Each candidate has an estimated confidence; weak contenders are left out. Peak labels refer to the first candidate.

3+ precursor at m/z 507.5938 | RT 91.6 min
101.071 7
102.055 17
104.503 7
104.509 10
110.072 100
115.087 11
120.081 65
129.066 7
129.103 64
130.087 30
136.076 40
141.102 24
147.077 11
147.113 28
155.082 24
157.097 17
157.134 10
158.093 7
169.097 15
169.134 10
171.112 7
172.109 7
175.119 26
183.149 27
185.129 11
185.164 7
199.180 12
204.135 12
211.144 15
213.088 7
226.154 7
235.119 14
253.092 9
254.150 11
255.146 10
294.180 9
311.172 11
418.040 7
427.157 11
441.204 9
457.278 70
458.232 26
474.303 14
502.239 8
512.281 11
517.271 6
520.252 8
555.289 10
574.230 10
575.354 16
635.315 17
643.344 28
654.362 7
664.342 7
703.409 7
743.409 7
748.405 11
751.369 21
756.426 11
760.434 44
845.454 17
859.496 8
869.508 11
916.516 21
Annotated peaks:
imm. H 110.072
imm. F 120.081
y(1)-NH3 158.093
y(1) 175.119
b(2) 235.119
y(2)-NH3 255.146
b(5)-H2O 502.239
y(5) 517.271
b(5) 520.252
y(12)-NH3++ 635.315
y(6) 664.342
y(7) 751.369
Leading candidate: HPGIDHISFTGSPR [0.90]
Mods: none
Molecular formula: C67H101N21O20
Monoisotopic mass: 1519.7532 Da
Backbone bonds with an ion: 6 of 13
Protein: Aldehyde dehydrogenase (NAD) family protein (L490_4797, A0ABR4RFC1)
Protein positions: 214-227
Species: Bordetella bronchiseptica
Observed mass: 1519.760 Da
Probable co-eluting peptide: TKNNPVLIGEPGVGK (3+, m/z 508.29): y(1) 147.113, y(2) 204.135, y(5) 457.278, b(5) 555.289, y(7) 643.344, b(6) 654.362, y(8) 756.426, y(9) 869.508

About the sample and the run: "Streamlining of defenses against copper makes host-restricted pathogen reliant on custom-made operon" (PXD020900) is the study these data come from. organism=Bordetella bronchiseptica. The peptides come from proteins digested with trypsin. Instrument for these spectra: Q Exactive.